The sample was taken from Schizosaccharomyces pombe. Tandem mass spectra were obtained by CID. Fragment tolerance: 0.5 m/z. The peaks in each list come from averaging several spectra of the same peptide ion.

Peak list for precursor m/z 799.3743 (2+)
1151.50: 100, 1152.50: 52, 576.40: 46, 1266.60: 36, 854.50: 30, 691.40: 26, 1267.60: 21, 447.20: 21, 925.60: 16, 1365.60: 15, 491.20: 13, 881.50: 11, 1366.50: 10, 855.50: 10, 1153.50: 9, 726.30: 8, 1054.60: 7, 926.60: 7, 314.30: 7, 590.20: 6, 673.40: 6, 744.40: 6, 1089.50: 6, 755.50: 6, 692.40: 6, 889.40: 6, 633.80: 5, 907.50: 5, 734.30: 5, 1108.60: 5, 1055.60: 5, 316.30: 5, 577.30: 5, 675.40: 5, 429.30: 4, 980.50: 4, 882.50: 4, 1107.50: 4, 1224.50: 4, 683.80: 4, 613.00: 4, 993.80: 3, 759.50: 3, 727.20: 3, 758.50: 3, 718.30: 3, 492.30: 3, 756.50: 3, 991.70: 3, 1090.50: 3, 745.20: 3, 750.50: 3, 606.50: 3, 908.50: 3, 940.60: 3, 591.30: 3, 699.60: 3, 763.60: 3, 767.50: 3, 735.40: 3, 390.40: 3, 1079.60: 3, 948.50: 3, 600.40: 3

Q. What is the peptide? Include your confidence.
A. MTVDPEAYTVTADGK
ID confidence: high

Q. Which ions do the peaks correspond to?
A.
m/z 1151.50: y11
m/z 1152.50: y11 M+1
m/z 576.40: y11²⁺
m/z 1266.60: y12
m/z 854.50: y8
m/z 691.40: y7
m/z 1267.60: y12 M+1
m/z 447.20: b4
m/z 925.60: y9
m/z 1365.60: y13
m/z 491.20: y5
m/z 1366.50: y13 M+1
m/z 855.50: y8 M+1
m/z 726.30: b7-H2O
m/z 1054.60: y10
m/z 926.60: y9 M+1
m/z 314.30: b3-H2O
m/z 590.20: y6
m/z 744.40: b7
m/z 1089.50: b10-H2O
m/z 692.40: y7 M+1
m/z 889.40: b8-H2O
m/z 1055.60: y10 M+1
m/z 429.30: b4-H2O
m/z 980.50: a9
m/z 1107.50: b10
m/z 727.20: b7-H2O M+1
m/z 492.30: y5 M+1
m/z 1090.50: b10-H2O M+1
m/z 591.30: y6 M+1
m/z 390.40: y4

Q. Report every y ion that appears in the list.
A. y4, y5, y6, y7, y8, y9, y10, y11, y12 and y13.

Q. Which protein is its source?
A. Urease (ure1, O00084), residues 802 to 816.